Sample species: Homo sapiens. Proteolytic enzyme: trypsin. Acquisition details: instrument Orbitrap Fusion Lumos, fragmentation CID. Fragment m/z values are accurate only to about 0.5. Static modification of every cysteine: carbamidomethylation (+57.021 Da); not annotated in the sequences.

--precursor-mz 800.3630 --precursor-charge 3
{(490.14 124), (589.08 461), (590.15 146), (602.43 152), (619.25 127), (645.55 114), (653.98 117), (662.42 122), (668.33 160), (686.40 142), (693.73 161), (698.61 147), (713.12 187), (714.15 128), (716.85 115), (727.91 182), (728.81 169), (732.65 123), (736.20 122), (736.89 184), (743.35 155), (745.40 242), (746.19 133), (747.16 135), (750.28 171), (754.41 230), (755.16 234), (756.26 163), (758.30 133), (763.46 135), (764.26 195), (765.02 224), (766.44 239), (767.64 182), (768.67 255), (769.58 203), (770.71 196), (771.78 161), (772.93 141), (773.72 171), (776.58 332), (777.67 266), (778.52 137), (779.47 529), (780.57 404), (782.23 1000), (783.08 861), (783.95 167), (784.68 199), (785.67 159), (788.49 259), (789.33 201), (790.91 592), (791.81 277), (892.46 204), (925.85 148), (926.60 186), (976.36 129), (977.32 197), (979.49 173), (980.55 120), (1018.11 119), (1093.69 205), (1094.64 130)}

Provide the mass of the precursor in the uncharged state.
2398.067 Da, obtained as 3 × (m/z − 1.00728).

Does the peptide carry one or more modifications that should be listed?
Yes (cyclisation to pyroglutamate on the N-terminus).

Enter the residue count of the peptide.
Peptide length = 20 residues.

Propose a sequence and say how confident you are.
* [Gln->pyro-Glu]-QAQHTLKDCLQNSLCEAEDR | near certain, 99%

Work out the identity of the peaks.
779.47: y(6), 1093.69: y(9), 892.46: y(7), 979.49: y(8), 1094.64: y(9) iso1, 619.25: y(5), 662.42: b(6), 980.55: y(8) iso1, 653.98: b(11)++

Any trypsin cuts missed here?
Cleavage was missed after K7, for a total of 1.